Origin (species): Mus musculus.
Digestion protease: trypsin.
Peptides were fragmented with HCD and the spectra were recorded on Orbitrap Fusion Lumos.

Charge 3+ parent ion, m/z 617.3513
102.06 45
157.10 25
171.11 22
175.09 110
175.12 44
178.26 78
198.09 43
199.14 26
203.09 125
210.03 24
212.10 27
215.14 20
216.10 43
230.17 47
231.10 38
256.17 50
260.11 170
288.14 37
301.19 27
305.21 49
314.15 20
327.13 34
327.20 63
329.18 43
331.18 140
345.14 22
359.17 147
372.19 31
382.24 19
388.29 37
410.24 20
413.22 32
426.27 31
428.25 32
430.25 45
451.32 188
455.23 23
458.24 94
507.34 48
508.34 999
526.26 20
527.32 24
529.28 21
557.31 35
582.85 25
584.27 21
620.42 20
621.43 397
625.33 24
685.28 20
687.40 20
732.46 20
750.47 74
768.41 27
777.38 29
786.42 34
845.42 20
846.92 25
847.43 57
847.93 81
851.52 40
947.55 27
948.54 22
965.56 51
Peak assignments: 451.32 -> y1; 508.34 -> y2; 621.43 -> y3; 750.47 -> y4; 851.52 -> y5; 965.56 -> y6; 203.09 -> b2; 260.11 -> b3; 359.17 -> b4; 458.24 -> b5; 557.31 -> b6; 786.42 -> b9; 732.46 -> y4-H2O; 947.55 -> y6-H2O; 948.54 -> y6-NH3; 768.41 -> b9-H2O; 175.09 -> a2; 331.18 -> a4; 430.25 -> a5; 157.10 -> int GV; 171.11 -> int VA; 198.09 -> int NT-H2O; 199.14 -> int VV; 216.10 -> int NT; 231.10 -> int TE; 256.17 -> int GVV; 288.14 -> int MGV; 327.13 -> int NTE-H2O; 329.18 -> int VATG; 345.14 -> int NTE; 372.19 -> int TGVN; 102.06 -> E immonium; 305.21 -> intact tag
Proposed peptides:
  AMGVVVATGVNTEIGK(tmtpro) (confidence 0.99)
Molecular formula: C74[13C]7H141N19[15N]2O25S | Calculated mass: 1849.0304 Da | Precursor error: +0.9 ppm | Matched intensity: 77% | Cleavages seen: 12 of 15 | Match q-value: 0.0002 | Taxon: Mus musculus | Measured neutral mass: 1849.032 Da